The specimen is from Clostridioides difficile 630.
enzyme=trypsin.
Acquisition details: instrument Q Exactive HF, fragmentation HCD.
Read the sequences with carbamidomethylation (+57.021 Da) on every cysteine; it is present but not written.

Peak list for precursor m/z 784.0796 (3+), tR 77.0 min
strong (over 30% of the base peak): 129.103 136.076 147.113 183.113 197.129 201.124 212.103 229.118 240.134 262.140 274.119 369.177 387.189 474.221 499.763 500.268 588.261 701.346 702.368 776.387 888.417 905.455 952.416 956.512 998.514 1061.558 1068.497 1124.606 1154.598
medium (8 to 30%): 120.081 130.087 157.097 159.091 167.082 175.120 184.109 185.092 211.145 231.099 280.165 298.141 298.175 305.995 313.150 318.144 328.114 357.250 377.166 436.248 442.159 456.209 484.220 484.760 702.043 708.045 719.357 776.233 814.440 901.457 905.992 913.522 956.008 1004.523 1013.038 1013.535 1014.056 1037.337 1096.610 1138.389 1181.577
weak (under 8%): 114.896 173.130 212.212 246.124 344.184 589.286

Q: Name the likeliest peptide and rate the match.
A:
- LDPNTGTLIRDGVPSIINPDDK (prob. 0.99)

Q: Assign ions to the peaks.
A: 129.103 [y1-H2O], 130.087 [y1-NH3], 147.113 [y1], 201.124 [a2], 229.118 [b2], 262.140 [y2], 298.175 [a3], 313.150 [int PNT], 328.114 [int PDD], 369.177 [int DGVP], 377.166 [y3], 442.159 [int NPDD], 456.209 [y4-H2O], 474.221 [y4], 499.763 [y9 2+], 500.268 [y9 2+ 13C], 588.261 [y5], 701.346 [y6], 708.045 [y20 3+], 814.440 [y7], 901.457 [y8], 956.008 [y18 2+], 998.514 [y9], 1004.523 [y19-NH3 2+], 1013.038 [y19 2+], 1013.535 [y19 2+ 13C], 1061.558 [y20 2+], 1154.598 [y11]